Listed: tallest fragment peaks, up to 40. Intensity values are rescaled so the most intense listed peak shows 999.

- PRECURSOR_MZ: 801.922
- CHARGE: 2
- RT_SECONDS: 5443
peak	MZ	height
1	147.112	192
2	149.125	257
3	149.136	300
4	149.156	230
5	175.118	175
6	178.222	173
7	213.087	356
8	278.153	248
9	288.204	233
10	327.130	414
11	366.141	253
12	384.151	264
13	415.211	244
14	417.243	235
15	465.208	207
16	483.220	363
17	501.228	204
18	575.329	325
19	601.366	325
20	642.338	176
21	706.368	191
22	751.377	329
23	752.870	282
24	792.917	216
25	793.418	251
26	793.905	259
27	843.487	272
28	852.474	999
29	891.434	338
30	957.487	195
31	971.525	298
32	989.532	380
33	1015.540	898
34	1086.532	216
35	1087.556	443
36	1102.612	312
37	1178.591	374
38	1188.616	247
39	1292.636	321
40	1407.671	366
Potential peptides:
- EAGGSVIHPLNLHMK (secure, 99%)
Modifications: none
Calculated monoisotopic mass: 1601.8348 Da
Intensity explained: 38%
Bond coverage: 7 of 14
Source protein: Prenylcysteine oxidase 1 (PCYOX1, Q9UHG3)
Order not shown by the fragments: E1-V6, P9-L10, N11-L12
Peak assignments:
147.112: y1
278.153: y2
415.211: y3
642.338: y5
852.474: y7
989.532: y8
1102.612: y9
501.228: b6
751.377: b8
384.151: b5-H2O
483.220: b6-H2O
792.917: prec-H2O++
575.329: internal-PLNLH
706.368: internal-PLNLHM
793.418: prec-H2O++ 13C

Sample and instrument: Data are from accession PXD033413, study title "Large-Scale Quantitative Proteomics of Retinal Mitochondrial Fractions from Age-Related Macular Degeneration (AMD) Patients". The biological material was derived from Homo sapiens. Experimental condition: material: retinal pigment epithelium, organelle-enriched fraction; clinical group: no AMD (Minnesota Grading System stage 1). Protease: trypsin. MS/MS acquired on Orbitrap Fusion Lumos.